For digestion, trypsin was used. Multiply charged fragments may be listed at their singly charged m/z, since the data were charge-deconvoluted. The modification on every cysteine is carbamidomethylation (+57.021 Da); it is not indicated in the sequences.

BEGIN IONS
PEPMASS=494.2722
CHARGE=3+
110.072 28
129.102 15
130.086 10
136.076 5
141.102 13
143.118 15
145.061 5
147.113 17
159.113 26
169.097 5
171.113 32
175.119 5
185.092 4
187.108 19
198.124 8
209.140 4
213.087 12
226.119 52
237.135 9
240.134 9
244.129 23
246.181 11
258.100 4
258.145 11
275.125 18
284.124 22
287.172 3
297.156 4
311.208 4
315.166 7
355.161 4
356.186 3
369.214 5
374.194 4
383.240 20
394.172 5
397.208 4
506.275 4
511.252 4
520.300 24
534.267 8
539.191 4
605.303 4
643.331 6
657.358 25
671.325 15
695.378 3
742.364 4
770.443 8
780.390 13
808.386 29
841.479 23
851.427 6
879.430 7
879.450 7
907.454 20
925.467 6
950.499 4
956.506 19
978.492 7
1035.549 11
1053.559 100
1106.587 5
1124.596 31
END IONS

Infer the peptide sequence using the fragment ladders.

Precursor: m/z 494.2722; charge: 3+; neutral mass: 1479.795 Da.

y ions, from the C-terminus, starting at water plus a proton (19.018):
y1 147.113: +128.095 = K
y2 246.181: +99.068 = V
y3 383.240: +137.059 = H
y4 520.300: +137.060 = H
y5 657.358: +137.058 = H
y6 770.443: +113.085 = L/I
y7 841.479: +71.036 = A
y8 956.506: +115.027 = D
y9 1053.559: +97.053 = P
y10 1124.596: +71.037 = A
Beyond the last y ion, up to the whole peptide (MH+): 356.21 = a gap that this step does not resolve

Reading the b ions from the N-terminus, with a proton (1.007) as the start:
b2 171.113: +170.106 = maybe A + V, or G + L/I; order not shown
b3 258.145: +87.032 = S

From b 258.145, y 1124.596 and the neutral mass: 99.07 = V

Putting the steps together: [170.106]SVAPDALHHHVK. This is not a full sequence. I and L are not distinguished.

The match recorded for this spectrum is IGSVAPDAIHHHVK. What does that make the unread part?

The gap of 170.106 is IG, calculated 170.106.
Its calculated mass is 1479.795 Da, and the precursor gives 1479.795.

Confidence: confident, 99%
Peak labels:
1053.559: y9
226.119: internal GSV-H2O
171.113: b2
1124.596: y10
110.072: immonium H
159.113: internal SV-CO
657.358: y5
520.300: y4
244.129: internal GSV
841.479: y7
284.124: internal APD
383.240: y3
956.506: y8
187.108: internal SV
275.125: internal HH
147.113: y1
143.118: a2
671.325: internal PDAIHH
129.102: y1-H2O
141.102: internal AP-CO
213.087: internal PD
246.181: y2
1035.549: y9-H2O
258.145: b3
130.086: y1-NH3
237.135: internal HV
240.134: b3-H2O
534.267: internal PDAIH
770.443: y6
315.166: internal GSVA
1106.587: y10-H2O
169.097: internal AP
145.061: internal GS
355.161: internal APDA
374.194: internal HHV
185.092: internal PD-CO
209.140: internal HV-CO
511.252: internal HHHV
397.208: internal PDAI